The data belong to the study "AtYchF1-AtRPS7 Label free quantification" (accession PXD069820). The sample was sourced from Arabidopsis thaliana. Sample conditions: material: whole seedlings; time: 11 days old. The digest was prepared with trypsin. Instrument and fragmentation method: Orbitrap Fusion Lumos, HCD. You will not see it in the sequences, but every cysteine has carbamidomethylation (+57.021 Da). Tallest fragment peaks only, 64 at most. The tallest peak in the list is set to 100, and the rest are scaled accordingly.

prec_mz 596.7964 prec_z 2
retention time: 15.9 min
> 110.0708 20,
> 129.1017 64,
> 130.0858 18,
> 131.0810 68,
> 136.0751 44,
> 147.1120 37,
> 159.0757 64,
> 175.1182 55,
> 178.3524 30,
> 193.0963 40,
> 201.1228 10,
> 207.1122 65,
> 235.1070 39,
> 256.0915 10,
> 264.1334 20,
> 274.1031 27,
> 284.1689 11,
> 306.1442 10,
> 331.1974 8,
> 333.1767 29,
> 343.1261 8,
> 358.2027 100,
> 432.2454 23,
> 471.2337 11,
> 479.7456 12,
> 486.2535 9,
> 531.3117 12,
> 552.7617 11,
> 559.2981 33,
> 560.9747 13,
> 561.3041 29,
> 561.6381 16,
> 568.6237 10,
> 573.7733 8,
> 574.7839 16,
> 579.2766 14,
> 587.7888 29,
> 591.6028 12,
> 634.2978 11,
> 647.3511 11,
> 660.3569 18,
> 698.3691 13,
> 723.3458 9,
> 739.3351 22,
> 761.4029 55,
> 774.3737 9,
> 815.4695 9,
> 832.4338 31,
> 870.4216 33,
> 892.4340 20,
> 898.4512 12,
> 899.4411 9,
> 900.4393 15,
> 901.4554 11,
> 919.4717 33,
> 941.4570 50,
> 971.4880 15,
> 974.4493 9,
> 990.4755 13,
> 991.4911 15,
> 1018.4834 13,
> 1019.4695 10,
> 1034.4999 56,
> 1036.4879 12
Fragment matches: 175.12 y1 +R, 559.30 y4 +PTW, 358.20 y5++ +R, 479.75 y8++ +AGD, 235.11 b2 +AY, 306.14 b3 +A, 634.30 b6 +GDR, 698.37 y5-NH3, 870.42 y7-NH3, 941.46 y8-NH3, 471.23 y8-NH3++, 552.76 y9-NH3++, 207.11 a2, 587.79 prec-H2O++, 136.08 Y immonium
Possible peptides: {"AYAGDRPTWR": 0.98}
Modifications: none
Elemental formula: C53H77N17O15
Monoisotopic mass: 1191.5785 Da
Precursor error: -0.2 ppm
Intensity explained: 33%
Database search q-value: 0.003
Neutral mass: 1191.578 Da